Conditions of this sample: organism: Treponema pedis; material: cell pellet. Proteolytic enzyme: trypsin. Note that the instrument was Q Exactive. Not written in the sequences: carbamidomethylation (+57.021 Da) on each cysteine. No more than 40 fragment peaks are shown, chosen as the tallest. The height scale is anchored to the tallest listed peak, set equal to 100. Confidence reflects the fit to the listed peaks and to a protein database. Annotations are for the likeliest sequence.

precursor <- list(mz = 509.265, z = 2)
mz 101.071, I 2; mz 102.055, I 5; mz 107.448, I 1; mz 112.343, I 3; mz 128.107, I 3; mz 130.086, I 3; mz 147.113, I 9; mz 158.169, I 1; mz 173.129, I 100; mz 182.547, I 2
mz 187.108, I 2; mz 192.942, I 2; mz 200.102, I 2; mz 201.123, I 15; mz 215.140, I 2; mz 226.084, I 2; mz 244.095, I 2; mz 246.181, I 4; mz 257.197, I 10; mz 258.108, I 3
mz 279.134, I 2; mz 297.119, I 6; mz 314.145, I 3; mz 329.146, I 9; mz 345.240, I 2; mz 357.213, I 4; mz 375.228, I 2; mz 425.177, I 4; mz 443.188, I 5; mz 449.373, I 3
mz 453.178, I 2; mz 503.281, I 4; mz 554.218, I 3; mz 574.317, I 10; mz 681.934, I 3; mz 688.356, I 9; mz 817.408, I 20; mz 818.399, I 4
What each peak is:
173.129 a2+
817.408 y7+
201.123 b2+
574.317 y5+
147.113 y1+
688.356 y6+
329.146 int. AQE
102.055 immonium E
443.188 int. ENAQ
503.281 y4+
246.181 y2+
357.213 y3-H2O+
258.108 int. QE
314.145 int. NAQ
130.086 y1-NH3+
200.102 int. AQ
375.228 y3+
101.071 immonium Q
244.095 int. EN
226.084 int. EN-H2O
ID: SLENAQEVK (99%)
Modified residues: none | Molecular formula: C42H72N12O17 | Explained intensity: 80% | Bond coverage: 7 of 8 | From protein: KaiC-like domain-containing protein (TPE_1537, S5ZN64) | Measured neutral mass: 1016.515 Da | Order not shown by the fragments: S1-L2